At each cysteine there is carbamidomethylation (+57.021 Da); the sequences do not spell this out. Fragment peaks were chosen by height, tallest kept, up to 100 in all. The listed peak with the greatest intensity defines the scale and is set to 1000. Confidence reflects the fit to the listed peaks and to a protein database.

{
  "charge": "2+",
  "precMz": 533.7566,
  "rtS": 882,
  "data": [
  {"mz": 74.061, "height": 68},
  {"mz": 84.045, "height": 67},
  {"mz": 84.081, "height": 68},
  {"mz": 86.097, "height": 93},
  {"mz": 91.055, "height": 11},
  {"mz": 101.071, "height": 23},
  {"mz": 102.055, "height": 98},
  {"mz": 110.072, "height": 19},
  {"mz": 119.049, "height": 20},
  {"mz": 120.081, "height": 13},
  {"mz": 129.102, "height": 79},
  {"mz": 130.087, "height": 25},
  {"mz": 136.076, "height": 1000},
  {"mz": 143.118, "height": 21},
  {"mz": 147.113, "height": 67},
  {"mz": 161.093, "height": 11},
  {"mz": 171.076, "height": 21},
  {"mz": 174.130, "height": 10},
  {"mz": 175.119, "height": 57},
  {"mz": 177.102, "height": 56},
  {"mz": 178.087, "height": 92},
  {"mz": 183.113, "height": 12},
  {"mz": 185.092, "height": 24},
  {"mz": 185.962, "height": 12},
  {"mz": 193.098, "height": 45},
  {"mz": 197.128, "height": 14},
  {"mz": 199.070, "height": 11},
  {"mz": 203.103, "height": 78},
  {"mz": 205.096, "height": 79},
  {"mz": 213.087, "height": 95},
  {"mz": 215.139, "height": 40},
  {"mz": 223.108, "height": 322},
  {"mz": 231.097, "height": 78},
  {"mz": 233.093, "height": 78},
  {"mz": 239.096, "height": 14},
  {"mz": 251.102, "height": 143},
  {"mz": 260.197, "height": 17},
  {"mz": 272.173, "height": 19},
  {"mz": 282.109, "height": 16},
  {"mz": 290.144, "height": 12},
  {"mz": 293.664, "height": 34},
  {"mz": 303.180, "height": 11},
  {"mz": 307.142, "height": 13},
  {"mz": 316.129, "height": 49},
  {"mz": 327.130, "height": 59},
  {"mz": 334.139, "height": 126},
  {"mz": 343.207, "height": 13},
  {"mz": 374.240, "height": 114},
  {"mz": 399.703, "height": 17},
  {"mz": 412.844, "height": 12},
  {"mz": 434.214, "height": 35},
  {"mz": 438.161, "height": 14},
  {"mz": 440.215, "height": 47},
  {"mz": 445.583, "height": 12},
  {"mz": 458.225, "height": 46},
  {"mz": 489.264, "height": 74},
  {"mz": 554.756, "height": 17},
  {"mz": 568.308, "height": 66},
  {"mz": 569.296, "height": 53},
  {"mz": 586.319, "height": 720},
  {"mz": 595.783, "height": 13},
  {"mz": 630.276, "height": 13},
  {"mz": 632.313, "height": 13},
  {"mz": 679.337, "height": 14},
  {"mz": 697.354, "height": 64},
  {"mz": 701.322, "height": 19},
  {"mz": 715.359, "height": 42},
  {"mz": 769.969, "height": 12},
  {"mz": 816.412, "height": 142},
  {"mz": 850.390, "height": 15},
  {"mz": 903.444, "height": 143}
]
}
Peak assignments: 74.061: T immonium, 84.045: E-H2O immonium, 84.081: K-NH3 immonium, 86.097: L/I immonium, 102.055: E immonium, 129.102: y1-H2O, 130.087: y1-NH3, 136.076: Y immonium, 147.113: y1, 185.092: int(PN(+0.98)-CO), 203.103: int(TE-CO), 213.087: int(PN(+0.98)), 223.108: a2, 231.097: int(TE), 233.093: b2-H2O, 251.102: b2, 260.197: y2, 293.664: y5(2+), 327.130: int(PN(+0.98)N), 334.139: b3-H2O, 374.240: y3, 399.703: y7-H2O(2+), 440.215: int(PN(+0.98)NL), 489.264: y4, 569.296: y5-NH3, 586.319: y5, 697.354: y6-H2O, 715.359: y6, 816.412: y7, 903.444: y8
Candidate peptides:
1) YSTEPN(+0.98)NLK (confidence 0.95)
Calculated monoisotopic mass: 1065.4979 Da
Mass error: +0.7 ppm
Bonds covered: 8 of 8
Protein match: Large ribosomal subunit protein eL28 (RPL28, P46779)
Location: 25-33

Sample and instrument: The origin of the sample is Homo sapiens. Recorded for this sample: run type: fraction series; strain: Hep3B; material: cells; health: hepatocellular carcinoma; method: Q Exactive, data-dependent LC-MS/MS; fraction: fraction 14. Method used for fragmentation: HCD.